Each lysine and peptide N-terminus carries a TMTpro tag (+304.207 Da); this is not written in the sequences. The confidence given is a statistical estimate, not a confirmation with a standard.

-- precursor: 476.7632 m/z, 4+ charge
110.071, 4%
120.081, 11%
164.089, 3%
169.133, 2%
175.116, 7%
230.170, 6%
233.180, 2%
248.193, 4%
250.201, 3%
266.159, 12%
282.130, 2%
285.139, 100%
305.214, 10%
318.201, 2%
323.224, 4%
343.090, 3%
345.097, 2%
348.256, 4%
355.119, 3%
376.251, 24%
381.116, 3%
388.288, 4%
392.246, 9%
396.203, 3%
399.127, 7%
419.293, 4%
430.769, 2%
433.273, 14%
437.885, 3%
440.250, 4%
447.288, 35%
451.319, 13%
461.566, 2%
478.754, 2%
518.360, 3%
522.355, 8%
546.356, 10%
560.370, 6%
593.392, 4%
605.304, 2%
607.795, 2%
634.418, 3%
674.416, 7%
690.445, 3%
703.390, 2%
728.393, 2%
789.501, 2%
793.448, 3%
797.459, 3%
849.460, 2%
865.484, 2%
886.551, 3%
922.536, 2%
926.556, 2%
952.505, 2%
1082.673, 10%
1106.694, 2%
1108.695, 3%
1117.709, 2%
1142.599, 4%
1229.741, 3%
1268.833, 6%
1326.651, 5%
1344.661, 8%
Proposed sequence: AAISDSVVEPAAK with a calcium ion in place of two protons (+37.947 Da); the site is not settled
Confidence: probable
Other contenders: nothing close
Species: Mus musculus
Observed mass: 1903.024 Da
Peak annotations:
  451.319 y1
  522.355 y2
  593.392 y3
  690.445 y4
  478.754 y6^2+
  1142.599 y8
  1344.661 y10
  376.251 b1
  447.288 b2
  560.370 b3
  849.460 b6
  1326.651 y10-H2O
  348.256 a1
  419.293 a2
  305.214 whole tag

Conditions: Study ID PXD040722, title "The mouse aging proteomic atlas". Material from Mus musculus was analysed. Sample details: strain: C57BL/6J; genotype: wild type; mixed in run: ages 6, 15, 24 and 30 months. Digestion was done with trypsin. Recorded on Orbitrap Fusion Lumos.